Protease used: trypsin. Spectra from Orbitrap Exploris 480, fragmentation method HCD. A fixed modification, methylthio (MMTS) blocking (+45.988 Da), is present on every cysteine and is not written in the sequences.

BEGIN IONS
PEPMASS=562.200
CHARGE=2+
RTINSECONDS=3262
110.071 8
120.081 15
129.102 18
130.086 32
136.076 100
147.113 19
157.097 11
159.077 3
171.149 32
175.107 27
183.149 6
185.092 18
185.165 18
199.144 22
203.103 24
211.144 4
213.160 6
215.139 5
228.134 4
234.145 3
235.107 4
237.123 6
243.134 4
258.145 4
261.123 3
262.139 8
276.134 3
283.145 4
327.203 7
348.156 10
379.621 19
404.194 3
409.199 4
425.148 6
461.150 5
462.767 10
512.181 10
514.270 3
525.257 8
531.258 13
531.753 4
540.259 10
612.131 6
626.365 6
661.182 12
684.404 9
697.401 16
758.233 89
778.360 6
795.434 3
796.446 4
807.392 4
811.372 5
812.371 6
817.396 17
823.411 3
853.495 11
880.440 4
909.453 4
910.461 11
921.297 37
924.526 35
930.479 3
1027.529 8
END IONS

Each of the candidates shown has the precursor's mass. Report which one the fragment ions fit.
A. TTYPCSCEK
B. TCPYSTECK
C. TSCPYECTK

(A)

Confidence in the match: confident
Ions assigned: 129.102 [y1-H2O], 130.086 [y1-NH3], 136.076 [imm Y], 147.113 [y1], 175.107 [a2], 185.092 [b2-H2O], 203.103 [b2], 258.145 [y2-H2O], 261.123 [int(YP)], 348.156 [b3-H2O], 379.621 [y6++], 425.148 [y3], 461.150 [y7++], 512.181 [y4], 612.131 [int(PCSCE)], 661.182 [y5], 758.233 [y6], 921.297 [y7]